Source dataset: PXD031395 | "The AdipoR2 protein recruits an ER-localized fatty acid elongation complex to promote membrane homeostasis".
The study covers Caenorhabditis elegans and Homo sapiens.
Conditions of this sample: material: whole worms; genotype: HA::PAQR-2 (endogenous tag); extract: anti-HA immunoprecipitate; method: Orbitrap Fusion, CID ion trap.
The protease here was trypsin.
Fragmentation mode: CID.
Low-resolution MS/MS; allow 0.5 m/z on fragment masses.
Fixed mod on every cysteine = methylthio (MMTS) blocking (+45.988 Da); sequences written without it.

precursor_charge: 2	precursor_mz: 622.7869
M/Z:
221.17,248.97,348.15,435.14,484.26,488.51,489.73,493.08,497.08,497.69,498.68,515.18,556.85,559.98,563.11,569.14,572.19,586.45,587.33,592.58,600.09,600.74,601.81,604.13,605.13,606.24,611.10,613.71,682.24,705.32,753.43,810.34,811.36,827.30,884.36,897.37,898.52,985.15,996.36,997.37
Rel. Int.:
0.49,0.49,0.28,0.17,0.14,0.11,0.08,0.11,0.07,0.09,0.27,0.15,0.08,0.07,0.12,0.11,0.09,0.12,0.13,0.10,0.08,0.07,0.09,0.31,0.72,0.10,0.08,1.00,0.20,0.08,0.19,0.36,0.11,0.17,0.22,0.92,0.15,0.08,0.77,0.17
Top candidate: TFVSGACDASIK (0.99)
Elemental formula: C52H85N13O18S2
Precursor mass error: +1.2 ppm
Backbone bonds with an ion: 7 of 11
Organism: Homo sapiens
Fragment annotation: 221.17 a2, 248.97 b2, 348.15 b3, 435.14 b4, 498.68 y10 2+, 515.18 y5-H2O, 572.19 y11 2+, 613.71 precursor-H2O 2+, 682.24 y6, 753.43 y7, 810.34 y8, 811.36 y8 isotope, 827.30 b8, 897.37 y9, 898.52 y9 isotope, 996.36 y10, 997.37 y10 isotope